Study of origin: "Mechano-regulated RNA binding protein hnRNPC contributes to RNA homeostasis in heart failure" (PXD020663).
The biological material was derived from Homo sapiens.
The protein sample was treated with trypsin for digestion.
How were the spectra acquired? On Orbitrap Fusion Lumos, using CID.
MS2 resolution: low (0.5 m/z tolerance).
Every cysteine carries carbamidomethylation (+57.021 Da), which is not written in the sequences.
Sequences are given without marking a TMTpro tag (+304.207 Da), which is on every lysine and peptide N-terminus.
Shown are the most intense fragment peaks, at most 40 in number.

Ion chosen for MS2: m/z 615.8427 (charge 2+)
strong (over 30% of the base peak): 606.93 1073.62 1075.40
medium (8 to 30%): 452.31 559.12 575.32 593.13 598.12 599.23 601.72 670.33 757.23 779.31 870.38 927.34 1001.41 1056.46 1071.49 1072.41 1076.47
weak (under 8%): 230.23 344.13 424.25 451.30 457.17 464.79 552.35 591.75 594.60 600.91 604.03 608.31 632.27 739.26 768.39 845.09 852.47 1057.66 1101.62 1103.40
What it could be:
* FFASIGER | near certain
Precursor error: -1.7 ppm
Share of listed intensity explained: 34%
Backbone bonds with an ion: 7 of 7
Protein: Dysferlin (DYSF, O75923)
Location: 1481-1488
Labelled peaks: 606.93 precursor-H2O++, 1056.46 b_7, 452.31 b_1, 779.31 y_7, 757.23 b_4, 870.38 b_5, 599.23 b_2, 670.33 b_3, 927.34 b_6, 852.47 b_5-H2O, 739.26 b_4-H2O, 424.25 a_1, 457.17 y_4-NH3, 344.13 y_3-NH3, 632.27 y_6